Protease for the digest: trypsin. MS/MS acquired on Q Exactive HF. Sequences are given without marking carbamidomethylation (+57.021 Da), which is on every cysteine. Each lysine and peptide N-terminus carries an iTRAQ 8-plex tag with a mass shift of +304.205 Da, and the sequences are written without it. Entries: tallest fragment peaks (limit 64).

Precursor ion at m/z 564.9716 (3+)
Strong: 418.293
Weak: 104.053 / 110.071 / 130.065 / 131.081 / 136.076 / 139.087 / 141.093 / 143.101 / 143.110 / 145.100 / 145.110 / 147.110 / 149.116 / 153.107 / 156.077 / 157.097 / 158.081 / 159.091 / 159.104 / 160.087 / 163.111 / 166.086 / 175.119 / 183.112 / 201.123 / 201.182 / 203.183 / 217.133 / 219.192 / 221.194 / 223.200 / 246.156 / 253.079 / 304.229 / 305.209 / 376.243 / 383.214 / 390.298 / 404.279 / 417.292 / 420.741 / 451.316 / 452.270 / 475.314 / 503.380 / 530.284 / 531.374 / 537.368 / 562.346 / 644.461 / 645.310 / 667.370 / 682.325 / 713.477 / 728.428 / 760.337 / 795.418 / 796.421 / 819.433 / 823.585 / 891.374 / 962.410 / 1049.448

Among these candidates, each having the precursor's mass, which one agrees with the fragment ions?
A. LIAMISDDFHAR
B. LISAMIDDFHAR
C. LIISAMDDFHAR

C fits best. Matching b and y ions: 8 for A, 8 for B and 12 for C.

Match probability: 0.99
Ions assigned: {"immonium M": 104.05, "immonium H": 110.07, "y_1": 175.12, "internal IS-H2O": 183.11, "internal IS": 201.12, "y_2": 246.16, "y_3": 383.21, "a_1": 390.30, "b_1": 418.29, "a_2": 503.38, "y_4": 530.28, "b_2": 531.37, "b_3": 644.46, "y_5": 645.31, "b_4-H2O": 713.48, "y_6": 760.34, "y_7": 891.37, "y_8": 962.41, "y_9": 1049.45}